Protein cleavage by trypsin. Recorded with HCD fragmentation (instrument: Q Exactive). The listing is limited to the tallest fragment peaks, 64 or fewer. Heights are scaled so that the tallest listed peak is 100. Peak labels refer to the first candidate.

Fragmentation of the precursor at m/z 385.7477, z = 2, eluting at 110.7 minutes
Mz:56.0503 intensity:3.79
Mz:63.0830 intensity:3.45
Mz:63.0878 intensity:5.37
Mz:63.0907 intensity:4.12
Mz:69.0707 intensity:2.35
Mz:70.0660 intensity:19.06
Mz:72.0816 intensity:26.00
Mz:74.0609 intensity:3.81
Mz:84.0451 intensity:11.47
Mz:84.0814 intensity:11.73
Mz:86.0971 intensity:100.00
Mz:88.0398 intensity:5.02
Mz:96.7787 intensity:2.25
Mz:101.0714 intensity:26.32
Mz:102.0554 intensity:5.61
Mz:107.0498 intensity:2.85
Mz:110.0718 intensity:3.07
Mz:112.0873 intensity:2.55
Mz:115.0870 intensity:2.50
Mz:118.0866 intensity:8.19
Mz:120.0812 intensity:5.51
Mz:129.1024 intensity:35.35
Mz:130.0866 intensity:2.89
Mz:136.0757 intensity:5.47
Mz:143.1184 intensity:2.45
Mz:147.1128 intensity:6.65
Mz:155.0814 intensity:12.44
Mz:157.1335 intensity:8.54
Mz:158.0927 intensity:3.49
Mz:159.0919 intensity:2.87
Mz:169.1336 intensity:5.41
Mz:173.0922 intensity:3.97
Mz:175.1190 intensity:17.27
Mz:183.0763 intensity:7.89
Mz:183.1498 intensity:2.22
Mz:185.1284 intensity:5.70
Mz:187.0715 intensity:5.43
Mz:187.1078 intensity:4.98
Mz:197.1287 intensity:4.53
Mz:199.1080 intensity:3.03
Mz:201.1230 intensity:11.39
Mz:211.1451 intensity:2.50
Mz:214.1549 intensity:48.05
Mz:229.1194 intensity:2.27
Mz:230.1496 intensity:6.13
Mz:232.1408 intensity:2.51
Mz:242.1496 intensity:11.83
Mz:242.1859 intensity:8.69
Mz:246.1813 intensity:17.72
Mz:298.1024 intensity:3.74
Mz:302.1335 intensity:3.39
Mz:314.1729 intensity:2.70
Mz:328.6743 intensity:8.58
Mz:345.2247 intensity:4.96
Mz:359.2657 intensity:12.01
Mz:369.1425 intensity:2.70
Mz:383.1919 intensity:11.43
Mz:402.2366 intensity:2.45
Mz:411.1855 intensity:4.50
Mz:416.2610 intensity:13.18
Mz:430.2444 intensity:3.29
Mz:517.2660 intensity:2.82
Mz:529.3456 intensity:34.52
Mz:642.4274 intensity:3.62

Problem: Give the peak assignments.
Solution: y1 at 175.1190 | y2 at 232.1408 | y3 at 345.2247 | y4 at 416.2610 | y5 at 529.3456 | y6 at 642.4274 | b2 at 242.1496 | y1-17 at 158.0927 | a1 at 101.0714 | a2 at 214.1549 | internal-IA-28 at 157.1335 | internal-IA at 185.1284 | immonium L/I at 86.0971 | immonium R-17 at 112.0873

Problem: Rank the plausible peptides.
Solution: [Carbamidomethyl]-ALIALGR, 85%